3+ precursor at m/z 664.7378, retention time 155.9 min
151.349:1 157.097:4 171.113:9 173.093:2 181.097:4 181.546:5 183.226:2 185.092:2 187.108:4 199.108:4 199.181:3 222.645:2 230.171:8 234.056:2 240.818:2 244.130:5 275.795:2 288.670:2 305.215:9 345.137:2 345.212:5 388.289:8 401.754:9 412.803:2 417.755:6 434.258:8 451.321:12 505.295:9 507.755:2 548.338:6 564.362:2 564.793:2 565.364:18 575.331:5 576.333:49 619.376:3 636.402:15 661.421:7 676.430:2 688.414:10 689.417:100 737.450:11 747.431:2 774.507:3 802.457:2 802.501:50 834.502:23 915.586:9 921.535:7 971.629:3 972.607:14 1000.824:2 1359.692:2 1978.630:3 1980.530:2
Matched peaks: 451.321 y1 +K[+304.2071] | 565.364 y2 +N | 636.402 y3 +A | 737.450 y4 +T | 834.502 y5 +P | 417.755 y5(2+) | 921.535 y6 +S | 434.258 b1 +[+304.2071]-E | 505.295 b2 +A | 576.333 b3 +A | 689.417 b4 +L | 802.501 b5 +I | 915.586 b6 +L | 972.607 b7 +G | 619.376 y3-NH3 | 548.338 a3 | 661.421 a4 | 774.507 a5 | 157.097 GV internal | 171.113 LG internal | 173.093 TA internal | 181.097 PT-H2O internal | 185.092 SP internal | 187.108 VS internal | 199.108 PT internal | 244.130 GVS internal | 305.215 intact tag
Top candidate: [+304.2071]-EAALILGVSPTANK[+304.2071]
ID confidence: high, 99%
Chemical formula: C77[13C]14H156N18[15N]4O26 | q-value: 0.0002 | Source protein: Mitochondrial import inner membrane translocase subunit TIM14 (Dnajc19, Q9CQV7) | Protein's organism: Mus musculus | Precursor neutral mass: 1991.192 Da

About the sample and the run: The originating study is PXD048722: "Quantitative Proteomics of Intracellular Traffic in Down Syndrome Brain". Source species: Mus musculus. Conditions of this sample: strain: Ts65Dn x B6C3F1 offspring; material: cerebral cortex synaptic fraction; extract: Triton-insoluble synaptic fraction. The enzyme used for digestion was trypsin. These spectra were measured on Orbitrap Fusion.